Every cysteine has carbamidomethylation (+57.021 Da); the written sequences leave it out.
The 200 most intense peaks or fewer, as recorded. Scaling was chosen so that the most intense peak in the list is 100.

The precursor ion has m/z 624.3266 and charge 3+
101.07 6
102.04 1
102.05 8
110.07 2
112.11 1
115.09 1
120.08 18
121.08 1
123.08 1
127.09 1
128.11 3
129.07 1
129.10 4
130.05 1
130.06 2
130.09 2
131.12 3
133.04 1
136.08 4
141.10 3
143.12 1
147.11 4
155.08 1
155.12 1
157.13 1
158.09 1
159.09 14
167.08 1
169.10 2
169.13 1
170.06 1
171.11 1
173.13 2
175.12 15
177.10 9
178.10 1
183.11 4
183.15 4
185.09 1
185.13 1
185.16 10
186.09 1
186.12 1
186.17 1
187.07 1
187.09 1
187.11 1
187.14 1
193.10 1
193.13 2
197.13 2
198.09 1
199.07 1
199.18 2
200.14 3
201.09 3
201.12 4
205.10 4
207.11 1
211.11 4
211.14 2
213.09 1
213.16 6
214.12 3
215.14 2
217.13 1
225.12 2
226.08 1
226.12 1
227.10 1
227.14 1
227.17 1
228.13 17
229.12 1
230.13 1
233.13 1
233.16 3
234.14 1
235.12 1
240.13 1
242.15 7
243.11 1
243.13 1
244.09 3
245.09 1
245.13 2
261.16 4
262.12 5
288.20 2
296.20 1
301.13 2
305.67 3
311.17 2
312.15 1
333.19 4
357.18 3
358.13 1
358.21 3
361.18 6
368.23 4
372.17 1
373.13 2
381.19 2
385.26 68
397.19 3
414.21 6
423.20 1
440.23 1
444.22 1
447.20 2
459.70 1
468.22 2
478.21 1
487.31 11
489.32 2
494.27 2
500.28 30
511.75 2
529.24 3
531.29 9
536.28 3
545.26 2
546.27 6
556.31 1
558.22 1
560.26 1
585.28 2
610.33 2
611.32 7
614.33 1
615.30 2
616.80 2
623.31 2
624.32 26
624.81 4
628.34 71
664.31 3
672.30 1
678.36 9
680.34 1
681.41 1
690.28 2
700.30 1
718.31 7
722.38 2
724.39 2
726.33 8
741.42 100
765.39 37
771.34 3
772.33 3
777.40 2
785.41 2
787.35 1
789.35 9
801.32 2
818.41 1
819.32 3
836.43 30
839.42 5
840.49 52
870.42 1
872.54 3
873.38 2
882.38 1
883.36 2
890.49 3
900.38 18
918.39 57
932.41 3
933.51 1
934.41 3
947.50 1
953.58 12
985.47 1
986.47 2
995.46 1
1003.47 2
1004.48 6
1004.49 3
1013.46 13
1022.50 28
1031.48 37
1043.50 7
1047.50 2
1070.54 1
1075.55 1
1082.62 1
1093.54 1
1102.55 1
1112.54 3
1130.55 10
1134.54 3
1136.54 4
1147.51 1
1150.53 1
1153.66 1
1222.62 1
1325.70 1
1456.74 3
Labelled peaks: 175.12 [y1]; 288.20 [y2]; 385.26 [y3]; 193.13 [y3^2]; 500.28 [y4]; 628.34 [y5]; 741.42 [y6]; 840.49 [y7]; 953.58 [y8]; 1082.62 [y9]; 1153.66 [y10]; 1325.70 [y12]; 214.12 [b3]; 361.18 [b4]; 546.27 [b6]; 718.31 [b8]; 789.35 [b9]; 918.39 [b10]; 1031.48 [b11]; 1130.55 [b12]; 158.09 [y1-NH3]; 368.23 [y3-NH3]; 610.33 [y5-H2O]; 611.32 [y5-NH3]; 305.67 [y5-H2O^2]; 724.39 [y6-NH3]; 529.24 [b6-NH3]; 585.28 [b7-H2O]; 700.30 [b8-H2O]; 771.34 [b9-H2O]; 772.33 [b9-NH3]; 900.38 [b10-H2O]; 1013.46 [b11-H2O]; 1112.54 [b12-H2O]; 129.10 [a2]; 186.12 [a3]; 333.19 [a4]; 1102.55 [a12]; 177.10 [internal GF-CO]; 183.15 [internal PL-CO]; 185.09 [internal DP-CO]; 185.16 [internal IV-CO]; 186.09 [internal GQ]; 187.07 [internal DA]; 201.09 [internal AE]; 205.10 [internal GF]; 211.14 [internal PL]; 213.09 [internal DP]; 213.16 [internal IV]; 215.14 [internal EI-CO]; 225.12 [internal EI-H2O]; 242.15 [internal LQ]; 243.11 [internal GQG]; 243.13 [internal EI]; 244.09 [internal QD]; 262.12 [internal GGF]; 357.18 [internal LQD]; 358.13 [internal GQGD]; 373.13 [internal GDAE]; 101.07 [immonium Q]; 102.05 [immonium E]; 120.08 [immonium F]; 121.08 [immonium F isotope]; 178.10 [internal GF-CO isotope]; 186.17 [internal IV-CO isotope]; 245.09 [internal QD isotope]
Putative peptide: VGGFGQGDAEIVLQDPLR
Match confidence: almost certain, 99%
PTMs: none
Elemental formula: C82H131N23O27
Error: -0.3 ppm
Intensity explained: 62%
Backbone bonds with an ion: 13 of 17
Source protein: Cytochrome f (petA, Q3C1I8)
Location: 268-285
Observed mass: 1869.958 Da
Order not fixed by the main ion series: V1-G3, G5-Q6, G7-D8

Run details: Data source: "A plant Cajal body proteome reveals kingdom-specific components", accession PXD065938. Sample from Nicotiana benthamiana. Sample conditions: material: leaf nuclear fractions and isolated Cajal bodies; extract: fluorescence-activated sorted nuclei and particles, crosslink reversed; method: label-free, Orbitrap Exploris 480, top20 HCD; pooled peak list. Protein cleavage by trypsin. Peaks come from MaxQuant's processed lists, in which most multiply charged fragments are given as 1+.